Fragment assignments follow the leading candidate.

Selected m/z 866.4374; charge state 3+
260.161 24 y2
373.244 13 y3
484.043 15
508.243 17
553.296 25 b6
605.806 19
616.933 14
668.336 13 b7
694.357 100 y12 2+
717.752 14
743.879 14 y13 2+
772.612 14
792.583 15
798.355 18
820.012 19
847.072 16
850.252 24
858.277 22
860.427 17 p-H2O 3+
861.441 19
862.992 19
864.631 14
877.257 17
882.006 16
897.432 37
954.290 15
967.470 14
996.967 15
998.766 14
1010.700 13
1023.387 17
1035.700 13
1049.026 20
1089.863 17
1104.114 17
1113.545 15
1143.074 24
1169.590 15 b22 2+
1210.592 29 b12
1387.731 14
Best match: VDVPAADLSDQVPDTDSETRIILQ
How sure: 0.90
Molecular formula: C110H181N29O43
Mass error: +1.4 ppm
Matched intensity: 32%
Bond coverage: 6 of 23
Measured neutral mass: 2596.290 Da

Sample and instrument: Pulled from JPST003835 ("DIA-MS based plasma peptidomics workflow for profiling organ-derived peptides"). Organism: Mus musculus. Conditions of this sample: material: plasma; extract: endogenous peptide extract. Protease digestion: not performed. Spectra were acquired on timsTOF HT.